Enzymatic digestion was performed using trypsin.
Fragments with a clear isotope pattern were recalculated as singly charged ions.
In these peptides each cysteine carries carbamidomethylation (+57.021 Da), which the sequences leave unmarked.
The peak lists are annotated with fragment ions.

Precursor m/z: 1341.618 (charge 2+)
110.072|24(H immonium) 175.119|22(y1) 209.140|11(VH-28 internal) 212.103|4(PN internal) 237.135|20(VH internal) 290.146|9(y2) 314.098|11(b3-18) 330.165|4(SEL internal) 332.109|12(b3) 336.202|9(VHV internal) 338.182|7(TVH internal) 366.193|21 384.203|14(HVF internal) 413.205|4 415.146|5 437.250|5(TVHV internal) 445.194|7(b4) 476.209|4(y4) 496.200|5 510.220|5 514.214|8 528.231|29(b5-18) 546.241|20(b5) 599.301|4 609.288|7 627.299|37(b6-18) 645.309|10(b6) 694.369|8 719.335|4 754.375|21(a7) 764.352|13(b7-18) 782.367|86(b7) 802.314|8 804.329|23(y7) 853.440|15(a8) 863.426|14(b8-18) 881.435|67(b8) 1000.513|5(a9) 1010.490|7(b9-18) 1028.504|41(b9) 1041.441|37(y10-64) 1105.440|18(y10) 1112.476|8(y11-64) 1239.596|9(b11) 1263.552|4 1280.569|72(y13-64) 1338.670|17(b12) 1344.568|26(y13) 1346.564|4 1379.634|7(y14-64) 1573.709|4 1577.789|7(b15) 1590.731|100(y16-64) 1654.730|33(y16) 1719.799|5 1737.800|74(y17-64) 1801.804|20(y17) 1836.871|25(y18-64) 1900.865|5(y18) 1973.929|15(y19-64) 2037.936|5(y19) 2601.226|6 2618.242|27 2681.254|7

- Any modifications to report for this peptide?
  Yes, modified as follows: oxidation on M18.

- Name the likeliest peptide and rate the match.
  DSELTVHVFPNVPAAPGM[Oxidation]PCAGEDR
Match probability: 0.99

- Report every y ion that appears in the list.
  y1, y2, y4, y7, y10, y13, y16, y17, y18 and y19.